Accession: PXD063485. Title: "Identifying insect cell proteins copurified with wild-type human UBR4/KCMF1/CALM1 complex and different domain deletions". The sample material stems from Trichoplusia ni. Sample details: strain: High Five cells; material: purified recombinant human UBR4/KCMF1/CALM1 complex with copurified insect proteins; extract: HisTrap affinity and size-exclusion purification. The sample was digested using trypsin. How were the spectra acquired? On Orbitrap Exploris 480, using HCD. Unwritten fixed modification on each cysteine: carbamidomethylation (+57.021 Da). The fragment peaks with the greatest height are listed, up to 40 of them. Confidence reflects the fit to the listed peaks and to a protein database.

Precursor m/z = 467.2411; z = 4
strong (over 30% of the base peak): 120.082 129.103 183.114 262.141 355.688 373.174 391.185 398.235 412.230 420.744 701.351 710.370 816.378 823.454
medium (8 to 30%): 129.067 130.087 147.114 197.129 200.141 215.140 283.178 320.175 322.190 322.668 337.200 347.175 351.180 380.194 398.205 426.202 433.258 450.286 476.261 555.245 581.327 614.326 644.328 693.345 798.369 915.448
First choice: KAHIMEIQVN[-17.0265]GGTIEDK 70%
Neutral mass: 1864.935 Da
What each peak is:
m/z 129.103: y1-H2O
m/z 130.087: y1-NH3
m/z 147.114: y1
m/z 183.114: b2-NH3
m/z 197.129: int TI-H2O
m/z 200.141: b2
m/z 215.140: int TI
m/z 262.141: y2
m/z 320.175: b3-NH3
m/z 322.190: int AHI
m/z 322.668: y6-H2O^2
m/z 337.200: b3
m/z 347.175: b6-NH3^2
m/z 351.180: y7-H2O^2
m/z 355.688: b6^2
m/z 373.174: y3-H2O
m/z 391.185: y3
m/z 412.230: b7^2
m/z 433.258: b4-NH3
m/z 450.286: b4
m/z 476.261: b8^2
m/z 581.327: b5
m/z 644.328: y6-H2O
m/z 693.345: b6-NH3
m/z 701.351: y7-H2O
m/z 710.370: b6
m/z 798.369: y8-H2O
m/z 816.378: y8
m/z 823.454: b7
m/z 915.448: y9